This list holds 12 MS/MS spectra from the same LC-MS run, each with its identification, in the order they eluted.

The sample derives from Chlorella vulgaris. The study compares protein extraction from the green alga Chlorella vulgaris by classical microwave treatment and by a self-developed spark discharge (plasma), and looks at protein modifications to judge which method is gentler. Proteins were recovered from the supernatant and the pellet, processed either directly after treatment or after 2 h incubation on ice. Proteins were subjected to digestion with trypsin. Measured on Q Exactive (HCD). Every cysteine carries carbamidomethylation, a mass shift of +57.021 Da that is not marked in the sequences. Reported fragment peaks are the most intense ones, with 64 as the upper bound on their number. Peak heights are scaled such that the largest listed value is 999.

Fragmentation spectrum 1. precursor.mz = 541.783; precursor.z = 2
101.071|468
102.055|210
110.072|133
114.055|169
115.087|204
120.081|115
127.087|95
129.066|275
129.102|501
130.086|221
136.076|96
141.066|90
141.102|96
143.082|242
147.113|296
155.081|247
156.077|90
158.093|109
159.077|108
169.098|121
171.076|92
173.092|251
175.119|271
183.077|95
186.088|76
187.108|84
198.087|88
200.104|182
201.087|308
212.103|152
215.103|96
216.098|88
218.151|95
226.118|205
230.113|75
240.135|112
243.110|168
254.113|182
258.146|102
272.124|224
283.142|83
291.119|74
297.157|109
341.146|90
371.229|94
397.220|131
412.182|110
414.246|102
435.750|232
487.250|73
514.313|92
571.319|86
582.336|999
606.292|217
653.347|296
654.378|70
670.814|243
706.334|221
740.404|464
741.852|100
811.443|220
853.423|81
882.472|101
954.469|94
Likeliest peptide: EAAASAPAPAAR (confidence 0.95)
PTMs: none
Explained intensity: 37%
Backbone bonds with an ion: 6 of 11
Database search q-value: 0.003
Protein match: Eukaryotic translation initiation factor 3 subunit A (D9Q98_000841, A0A9D4TYV1)
Location: 859-870
Order not fixed by the main ion series: E1-A2, S5-A6, P7-A8, P9-A11
Ion assignments: 102.06 a1 | 158.09 y1-NH3 | 173.09 a2 | 175.12 y1 | 183.08 b2-H2O | 201.09 b2 | 212.10 int(AAS-H2O) | 230.11 int(AAS) | 240.14 int(APA) | 254.11 b3-H2O | 272.12 b3 | 397.22 y4-NH3 | 412.18 b5-H2O | 414.25 y4 | 582.34 y6 | 740.40 y8 | 811.44 y9 | 882.47 y10

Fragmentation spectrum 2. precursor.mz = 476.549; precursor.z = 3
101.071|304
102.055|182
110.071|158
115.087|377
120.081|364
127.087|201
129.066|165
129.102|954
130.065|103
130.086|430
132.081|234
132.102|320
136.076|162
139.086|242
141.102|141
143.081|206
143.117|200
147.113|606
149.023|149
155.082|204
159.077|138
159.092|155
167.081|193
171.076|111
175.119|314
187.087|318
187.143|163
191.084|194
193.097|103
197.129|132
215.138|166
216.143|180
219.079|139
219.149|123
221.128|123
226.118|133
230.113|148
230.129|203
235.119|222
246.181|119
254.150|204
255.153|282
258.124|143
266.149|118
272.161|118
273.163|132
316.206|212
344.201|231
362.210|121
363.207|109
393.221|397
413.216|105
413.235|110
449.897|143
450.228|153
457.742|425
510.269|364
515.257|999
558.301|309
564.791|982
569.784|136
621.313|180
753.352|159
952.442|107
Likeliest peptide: AWM[Oxidation]AAQDQPHEK (confidence 0.85)
PTMs: oxidation on M3
Explained intensity: 25%
Backbone bonds with an ion: 6 of 11
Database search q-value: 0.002
Protein match: Photosystem II D2 protein (psbD, P56319)
Location: 327-338
Order not fixed by the main ion series: A1-W2, M3-A4, A5-Q6, D7-Q8, H10-E11
Ion assignments: 101.07 Q immonium | 102.06 E immonium | 110.07 H immonium | 129.10 y1-H2O | 130.09 y1-NH3 | 147.11 y1 | 159.09 W immonium | 230.13 a2 | 258.12 b2 | 413.22 y3 | 510.27 y4 | 753.35 y6 | 952.44 y8

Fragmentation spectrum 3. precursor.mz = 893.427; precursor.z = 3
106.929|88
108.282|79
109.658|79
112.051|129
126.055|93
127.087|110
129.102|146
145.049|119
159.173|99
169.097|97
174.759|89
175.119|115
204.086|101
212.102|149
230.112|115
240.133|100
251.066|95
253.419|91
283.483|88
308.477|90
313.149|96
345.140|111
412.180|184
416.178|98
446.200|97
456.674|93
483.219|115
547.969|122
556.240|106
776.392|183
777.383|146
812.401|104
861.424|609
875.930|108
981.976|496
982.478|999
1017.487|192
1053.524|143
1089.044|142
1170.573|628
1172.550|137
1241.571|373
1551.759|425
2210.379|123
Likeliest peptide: ASADASAAAPDGAAPAAAAPSKPQEEAER (confidence 0.90)
PTMs: none
Explained intensity: 51%
Backbone bonds with an ion: 9 of 28
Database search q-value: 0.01
Protein match: START domain-containing protein (D9Q98_008661, A0A9D4TID4)
Location: 189-217
Order not fixed by the main ion series: A1-A3, S6-A8, P10-D11, G12-A14, P15-A19, P20-E28
Ion assignments: 175.12 y1 | 212.10 b3-H2O | 230.11 b3 | 240.13 int(AAP) | 345.14 b4 | 412.18 int(PDGAA) | 416.18 b5 | 556.24 b7-H2O | 776.39 y15++ | 875.93 y18++ | 981.98 y20++ | 982.48 y20++ iso1 | 1017.49 y21++ | 1170.57 y10 | 1551.76 y15

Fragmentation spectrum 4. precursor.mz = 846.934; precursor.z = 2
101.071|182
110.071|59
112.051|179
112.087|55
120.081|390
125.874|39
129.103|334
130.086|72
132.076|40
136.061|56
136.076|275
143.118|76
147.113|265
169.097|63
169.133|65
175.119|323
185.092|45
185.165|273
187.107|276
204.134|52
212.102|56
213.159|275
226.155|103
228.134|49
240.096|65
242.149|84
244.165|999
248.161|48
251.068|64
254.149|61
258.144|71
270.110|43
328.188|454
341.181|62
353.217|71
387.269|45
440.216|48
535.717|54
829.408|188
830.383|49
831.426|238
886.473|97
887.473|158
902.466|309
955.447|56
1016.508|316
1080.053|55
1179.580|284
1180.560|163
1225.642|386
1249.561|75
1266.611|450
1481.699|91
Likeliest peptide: VLDVSYNASNNELVR (confidence 0.99)
PTMs: none
Explained intensity: 39%
Backbone bonds with an ion: 9 of 14
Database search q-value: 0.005
Protein match: 40S ribosomal protein S8 (D9Q98_010456, A0A9D4TS16)
Location: 79-93
Order not fixed by the main ion series: V1-L2, S9-E12, L13-V14
Ion assignments: 112.09 R-NH3 immonium | 136.08 Y immonium | 175.12 y1 | 185.17 a2 | 213.16 b2 | 328.19 b3 | 387.27 y3 | 831.43 y7 | 902.47 y8 | 1016.51 y9 | 1179.58 y10 | 1249.56 y11-NH3 | 1266.61 y11

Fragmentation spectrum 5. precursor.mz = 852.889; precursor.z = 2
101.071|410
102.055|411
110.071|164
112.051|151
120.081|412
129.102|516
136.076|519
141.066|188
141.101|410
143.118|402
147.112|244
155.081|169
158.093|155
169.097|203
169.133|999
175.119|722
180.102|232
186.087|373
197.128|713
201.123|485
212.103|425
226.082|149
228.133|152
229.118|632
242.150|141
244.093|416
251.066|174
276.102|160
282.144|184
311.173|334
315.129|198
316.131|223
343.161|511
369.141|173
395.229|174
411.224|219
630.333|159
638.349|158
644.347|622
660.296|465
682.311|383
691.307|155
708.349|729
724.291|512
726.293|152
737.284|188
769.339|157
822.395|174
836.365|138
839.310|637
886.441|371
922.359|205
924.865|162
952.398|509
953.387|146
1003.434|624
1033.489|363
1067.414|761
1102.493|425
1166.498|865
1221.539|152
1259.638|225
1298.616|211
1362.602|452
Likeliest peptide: VENPVVDLDGDEM[Oxidation]TR (confidence 0.98)
PTMs: oxidation on M13
Explained intensity: 41%
Backbone bonds with an ion: 8 of 14
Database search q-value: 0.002
Protein match: Isocitrate dehydrogenase [NADP] (D9Q98_003593, A0A9D4YYY1)
Location: 45-59
Order not fixed by the main ion series: V1-E2, P4-V5, G10-T14
Ion assignments: 102.06 E immonium | 158.09 y1-NH3 | 175.12 y1 | 201.12 a2 | 229.12 b2 | 311.17 int(NPV) | 343.16 b3 | 411.22 int(PVVD) | 638.35 b6 | 660.30 y6-CH4SO | 724.29 y6 | 839.31 y7 | 952.40 y8 | 1003.43 y9-CH4SO | 1067.41 y9 | 1102.49 y10-CH4SO | 1166.50 y10 | 1298.62 y12-CH4SO | 1362.60 y12

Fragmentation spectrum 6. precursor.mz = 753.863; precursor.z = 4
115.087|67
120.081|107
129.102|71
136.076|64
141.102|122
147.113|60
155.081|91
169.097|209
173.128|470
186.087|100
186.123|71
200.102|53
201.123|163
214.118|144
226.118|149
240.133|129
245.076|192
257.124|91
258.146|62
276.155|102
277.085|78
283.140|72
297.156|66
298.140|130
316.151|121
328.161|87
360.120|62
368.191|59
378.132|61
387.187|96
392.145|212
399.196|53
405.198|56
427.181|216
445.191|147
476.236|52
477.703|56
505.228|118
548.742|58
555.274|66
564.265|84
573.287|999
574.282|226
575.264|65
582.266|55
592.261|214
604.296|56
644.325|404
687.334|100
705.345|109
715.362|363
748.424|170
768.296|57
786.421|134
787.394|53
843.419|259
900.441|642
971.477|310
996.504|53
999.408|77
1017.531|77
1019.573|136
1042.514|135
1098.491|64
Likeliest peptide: SIDEFIVNVGSGGGGGGGGGAGPAAAGGAAAPAEEK (confidence 0.90)
PTMs: none
Explained intensity: 81%
Backbone bonds with an ion: 17 of 35
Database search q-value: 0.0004
Protein match: 60S acidic ribosomal protein P1 (D9Q98_010069, A0A9D4YWB2)
Location: 54-89
Order not fixed by the main ion series: S1-I2, V7-V9, G10-A24, G28-A29
Ion assignments: 120.08 F immonium | 129.10 y1-H2O | 141.10 int(PA-CO) | 147.11 y1 | 155.08 int(GP) | 169.10 int(PA) | 173.13 a2 | 186.09 int(GGA) | 186.12 int(VN-CO) | 200.10 int(AAG) | 201.12 b2 | 214.12 int(VN) | 226.12 int(AGP) | 240.13 int(PAA) | 245.08 int(DE) | 257.12 int(AAGG) | 258.15 y2-H2O | 276.16 y2 | 283.14 int(GAGP) | 297.16 int(AGPA) | 298.14 b3-H2O | 316.15 b3 | 368.19 int(PAAAG) | 387.19 y3-H2O | 392.15 int(DEF) | 405.20 y3 | 427.18 b4-H2O | 445.19 b4 | 476.24 y4 | 505.23 int(IDEF) | 555.27 y5-H2O | 564.27 a5 | 573.29 y5 | 592.26 b5 | 644.33 y6 | 687.33 b6-H2O | 705.35 b6 | 715.36 y7 | 843.42 y9 | 900.44 y10 | 971.48 y11 | 1017.53 b9 | 1042.51 y12

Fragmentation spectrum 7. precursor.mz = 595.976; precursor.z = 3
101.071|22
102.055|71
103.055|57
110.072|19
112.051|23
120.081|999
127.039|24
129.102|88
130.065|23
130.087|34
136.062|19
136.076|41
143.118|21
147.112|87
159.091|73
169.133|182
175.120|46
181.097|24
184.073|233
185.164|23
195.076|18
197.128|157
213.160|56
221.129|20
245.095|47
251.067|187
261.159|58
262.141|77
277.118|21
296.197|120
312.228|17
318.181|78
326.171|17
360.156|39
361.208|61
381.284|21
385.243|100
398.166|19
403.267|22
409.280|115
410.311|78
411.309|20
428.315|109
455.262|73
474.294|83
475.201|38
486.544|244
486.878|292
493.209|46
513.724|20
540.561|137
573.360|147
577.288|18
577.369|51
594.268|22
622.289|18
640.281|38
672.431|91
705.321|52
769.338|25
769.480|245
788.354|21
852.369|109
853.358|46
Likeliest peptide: M[Oxidation]PTFFETFPVVLVDK (confidence 0.99)
PTMs: oxidation on M1
Explained intensity: 58%
Backbone bonds with an ion: 10 of 14
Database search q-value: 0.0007
Order not fixed by the main ion series: M1-P2, T3-F4, E6-F8
Ion assignments: 102.06 E immonium | 120.08 F immonium | 129.10 y1-H2O | 130.09 y1-NH3 | 147.11 y1 | 169.13 int(PV-CO) | 181.10 b2-CH4SO | 185.16 int(VL-CO) | 197.13 int(PV) | 213.16 int(VL) | 245.10 b2 | 262.14 y2 | 277.12 int(FE) | 296.20 int(PVV) | 312.23 int(VVL) | 361.21 y3 | 385.24 y7++ | 409.28 int(PVVL) | 474.29 y4 | 475.20 b4-H2O | 493.21 b4 | 573.36 y5 | 622.29 int(PTFFE) | 640.28 b5 | 672.43 y6 | 705.32 b6-CH4SO | 769.48 y7 | 852.37 b7-H2O

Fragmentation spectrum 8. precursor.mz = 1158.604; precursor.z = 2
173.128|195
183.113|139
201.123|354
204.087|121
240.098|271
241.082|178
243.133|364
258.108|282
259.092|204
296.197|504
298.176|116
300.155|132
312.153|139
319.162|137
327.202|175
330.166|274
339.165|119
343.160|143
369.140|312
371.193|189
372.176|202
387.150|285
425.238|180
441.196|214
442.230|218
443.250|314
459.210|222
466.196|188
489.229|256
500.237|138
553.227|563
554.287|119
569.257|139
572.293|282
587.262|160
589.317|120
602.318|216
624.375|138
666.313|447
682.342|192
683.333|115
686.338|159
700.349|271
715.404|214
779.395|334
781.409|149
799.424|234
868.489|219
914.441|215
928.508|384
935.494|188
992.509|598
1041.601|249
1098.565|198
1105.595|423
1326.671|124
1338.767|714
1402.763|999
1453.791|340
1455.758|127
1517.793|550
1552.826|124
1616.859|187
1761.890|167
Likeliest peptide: LSLEEQVDPSIIGGVILSM[Oxidation]GDK (confidence 0.99)
PTMs: oxidation on M19
Explained intensity: 84%
Backbone bonds with an ion: 14 of 21
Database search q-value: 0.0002
Protein match: ATP synthase subunit O, mitochondrial (D9Q98_000578, A0A9D4TYM1)
Location: 176-197
Order not fixed by the main ion series: L1-S2, L3-E4, P9-I11, G14-V15, G20-K22
Ion assignments: 173.13 a2 | 183.11 b2-H2O | 201.12 b2 | 240.10 int(EQ-H2O) | 241.08 int(EE-H2O) | 243.13 int(LE) | 258.11 int(EQ) | 259.09 int(EE) | 296.20 b3-H2O | 298.18 int(PSI) | 312.15 int(VDP) | 319.16 y3 | 327.20 int(IGGV) | 330.17 int(SLE) | 343.16 int(QVD) | 369.14 int(EEQ-H2O) | 372.18 int(LEE) | 387.15 int(EEQ) | 425.24 b4-H2O | 443.25 b4 | 459.21 int(SLEE) | 466.20 y4 | 489.23 y5-CH4SO | 500.24 int(LEEQ) | 553.23 y5 | 554.29 b5-H2O | 572.29 b5 | 602.32 y6-CH4SO | 666.31 y6 | 682.34 b6-H2O | 683.33 b6-NH3 | 700.35 b6 | 715.40 y7-CH4SO | 779.40 y7 | 781.41 b7-H2O | 799.42 b7 | 914.44 b8 | 928.51 y10-CH4SO | 935.49 y9 | 992.51 y10 | 1041.60 y11-CH4SO | 1105.60 y11 | 1338.77 y14-CH4SO | 1402.76 y14 | 1453.79 y15-CH4SO | 1517.79 y15 | 1616.86 y16

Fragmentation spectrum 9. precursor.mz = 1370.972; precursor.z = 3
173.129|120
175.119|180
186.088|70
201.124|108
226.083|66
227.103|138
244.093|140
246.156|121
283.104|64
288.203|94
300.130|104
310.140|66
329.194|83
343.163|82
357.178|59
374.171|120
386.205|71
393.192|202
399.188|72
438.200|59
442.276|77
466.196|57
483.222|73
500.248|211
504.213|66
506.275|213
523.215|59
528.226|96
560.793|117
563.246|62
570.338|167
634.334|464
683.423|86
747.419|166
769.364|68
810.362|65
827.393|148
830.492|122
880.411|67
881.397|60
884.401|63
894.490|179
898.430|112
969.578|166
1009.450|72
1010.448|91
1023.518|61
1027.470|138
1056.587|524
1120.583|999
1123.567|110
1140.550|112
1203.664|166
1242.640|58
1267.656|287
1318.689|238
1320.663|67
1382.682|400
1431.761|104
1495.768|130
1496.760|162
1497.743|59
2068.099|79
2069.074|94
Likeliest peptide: SLGQNPTEAELQDM[Oxidation]INEVDADGNGTIDFPEFIQLM[Oxidation]AR (confidence 0.99)
PTMs: oxidation on M14 and oxidation on M35
Explained intensity: 83%
Backbone bonds with an ion: 19 of 36
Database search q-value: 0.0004
Protein match: Calmodulin (D9Q98_005101, A0A9D4TNT3)
Location: 3-39
Order not fixed by the main ion series: S1-L2, G3-Q4, P6-E8, Q12-T25
Ion assignments: 173.13 a2 | 175.12 y1 | 186.09 int(GQ) | 201.12 b2 | 227.10 int(PE) | 244.09 int(QD) | 246.16 y2 | 300.13 int(GQN) | 329.19 y3-CH4SO | 343.16 int(NEV) | 357.18 int(LQD) | 374.17 int(FPE) | 386.21 b4 | 393.19 y3 | 399.19 int(PTEA) | 442.28 y4-CH4SO | 483.22 b5-NH3 | 500.25 b5 | 504.21 int(LQDM[Oxidation]) | 506.28 y4 | 560.79 y9++ | 570.34 y5-CH4SO | 634.33 y5 | 683.42 y6-CH4SO | 747.42 y6 | 810.36 b8-NH3 | 827.39 b8 | 830.49 y7-CH4SO | 880.41 b9-H2O | 881.40 b9-NH3 | 894.49 y7 | 898.43 b9 | 1009.45 b10-H2O | 1010.45 b10-NH3 | 1023.52 y8 | 1027.47 b10 | 1056.59 y9-CH4SO | 1120.58 y9 | 1140.55 b11 | 1267.66 y10 | 1318.69 y11-CH4SO | 1382.68 y11 | 1431.76 y12-CH4SO | 1495.77 y12 | 1496.76 y12 iso1

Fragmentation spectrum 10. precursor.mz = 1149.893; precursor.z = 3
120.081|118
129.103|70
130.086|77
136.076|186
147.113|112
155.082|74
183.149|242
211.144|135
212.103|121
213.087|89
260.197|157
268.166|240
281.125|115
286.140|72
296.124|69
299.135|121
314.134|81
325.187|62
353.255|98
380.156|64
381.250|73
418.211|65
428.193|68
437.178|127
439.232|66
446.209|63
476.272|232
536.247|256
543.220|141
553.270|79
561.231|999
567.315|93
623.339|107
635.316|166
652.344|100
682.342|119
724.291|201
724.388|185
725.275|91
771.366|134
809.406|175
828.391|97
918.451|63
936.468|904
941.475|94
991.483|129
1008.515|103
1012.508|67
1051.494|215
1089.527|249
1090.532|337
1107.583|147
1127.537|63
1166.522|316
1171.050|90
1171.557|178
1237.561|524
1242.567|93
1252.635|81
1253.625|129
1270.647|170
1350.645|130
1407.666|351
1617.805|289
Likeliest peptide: VNGGPAGVGLDAVYPGGSFDPLGLADDPDTFSELK (confidence 0.99)
PTMs: none
Explained intensity: 80%
Backbone bonds with an ion: 17 of 34
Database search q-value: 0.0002
Protein match: Chlorophyll a-b binding protein, chloroplastic (D9Q98_006051, A0A9D4Z0X1)
Location: 180-214
Order not fixed by the main ion series: V1-G7, G9-A12, P15-D20, P21-L22, P28-D29, S32-E33
Ion assignments: 120.08 F immonium | 129.10 y1-H2O | 130.09 y1-NH3 | 136.08 Y immonium | 147.11 y1 | 155.08 int(GP) | 183.15 int(PL-CO) | 211.14 int(PL) | 212.10 int(GGP) | 213.09 int(DP) | 260.20 y2 | 268.17 int(PLG) | 286.14 int(GLD) | 296.12 int(PDT-H2O) | 299.14 int(PGGS) | 314.13 int(PDT) | 325.19 int(PAGV) | 381.25 int(PLGL) | 476.27 y4 | 536.25 b7-NH3 | 553.27 b7 | 561.23 int(PGGSFD) | 567.32 int(PLGLAD) | 623.34 y5 | 635.32 b8-NH3 | 652.34 b8 | 724.39 y6 | 809.41 y15++ | 918.45 y8-H2O | 936.47 y8 | 991.48 b12-NH3 | 1008.52 b12 | 1051.49 y9 | 1089.53 y21++ | 1107.58 b13 | 1166.52 y10 | 1171.05 y22++ | 1171.56 y22++ iso1 | 1237.56 y11 | 1252.64 b14-H2O | 1253.63 b14-NH3 | 1270.65 b14 | 1350.65 y12 | 1407.67 y13 | 1617.81 y15

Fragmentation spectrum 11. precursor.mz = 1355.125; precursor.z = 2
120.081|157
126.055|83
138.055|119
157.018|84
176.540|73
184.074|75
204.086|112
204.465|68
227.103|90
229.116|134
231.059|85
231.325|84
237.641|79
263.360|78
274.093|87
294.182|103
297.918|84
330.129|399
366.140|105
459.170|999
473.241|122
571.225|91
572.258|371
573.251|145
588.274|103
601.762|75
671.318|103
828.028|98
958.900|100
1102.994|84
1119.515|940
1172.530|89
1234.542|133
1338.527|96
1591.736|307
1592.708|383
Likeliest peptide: DDVEIVAFNDPFIDPEYAAYMFK (confidence 0.90)
PTMs: none
Explained intensity: 64%
Backbone bonds with an ion: 10 of 22
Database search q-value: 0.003
Protein match: Glyceraldehyde-3-phosphate dehydrogenase (D9Q98_008926, A0A9D4YTN3)
Location: 26-48
Order not fixed by the main ion series: A7-D10, P11-I13, P15-A19, Y20-M21, F22-K23
Ion assignments: 120.08 F immonium | 227.10 int(PE) | 229.12 int(VE) | 231.06 b2 | 294.18 y2 | 330.13 b3 | 459.17 b4 | 473.24 int(DPFI) | 572.26 b5 | 588.27 y4 | 671.32 b6 | 1119.52 y9 | 1234.54 y10 | 1591.74 y13

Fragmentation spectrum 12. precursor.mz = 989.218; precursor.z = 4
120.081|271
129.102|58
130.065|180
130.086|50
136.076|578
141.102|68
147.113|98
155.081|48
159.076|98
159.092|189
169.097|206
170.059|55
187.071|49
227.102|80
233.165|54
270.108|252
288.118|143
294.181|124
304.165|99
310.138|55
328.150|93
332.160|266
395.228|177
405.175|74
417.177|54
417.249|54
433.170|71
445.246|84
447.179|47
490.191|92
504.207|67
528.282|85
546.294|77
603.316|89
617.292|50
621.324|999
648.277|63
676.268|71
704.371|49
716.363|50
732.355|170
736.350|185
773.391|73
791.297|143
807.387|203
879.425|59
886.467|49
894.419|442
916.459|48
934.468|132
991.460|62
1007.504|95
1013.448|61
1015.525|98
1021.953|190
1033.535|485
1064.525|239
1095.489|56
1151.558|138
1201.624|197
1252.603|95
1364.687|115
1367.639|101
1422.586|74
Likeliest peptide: FLGPFSDGLVPAYLTGEFPGDYGWDTSGLSADPETFK (confidence 0.99)
PTMs: none
Explained intensity: 84%
Backbone bonds with an ion: 18 of 36
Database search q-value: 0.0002
Protein match: Chlorophyll a-b binding protein, chloroplastic (D9Q98_003898, A0A9D4YXW0)
Location: 46-82
Order not fixed by the main ion series: F1-L9, P11-A12, L14-E17, P19-W24, P33-E34
Ion assignments: 120.08 F immonium | 129.10 y1-H2O | 130.09 y1-NH3 | 136.08 Y immonium | 141.10 int(PA-CO) | 147.11 y1 | 155.08 int(GP) | 159.08 int(TG) | 159.09 W immonium | 169.10 int(PA) | 187.07 int(GE) | 227.10 int(PE) | 233.17 a2 | 270.11 int(PGD) | 288.12 int(TGE) | 294.18 y2 | 310.14 int(PET-H2O) | 328.15 int(PET) | 332.16 int(PFS) | 395.23 y3 | 417.18 int(FPGD) | 433.17 int(PGDY) | 445.25 int(PAYL) | 490.19 int(WDTS) | 504.21 int(PFSDG) | 546.29 int(PAYLT) | 603.32 y5-H2O | 617.29 int(PFSDGL) | 621.32 y5 | 676.27 int(PGDYGW) | 736.35 y6 | 807.39 y7 | 894.42 y8 | 916.46 b9-H2O | 934.47 b9 | 1007.50 y9 | 1013.45 y19-NH3++ | 1015.53 b10-H2O | 1021.95 y19++ | 1033.54 b10 | 1064.53 y10 | 1095.49 y20++ | 1151.56 y11 | 1201.62 b12 | 1252.60 y12 | 1364.69 b13 | 1367.64 y13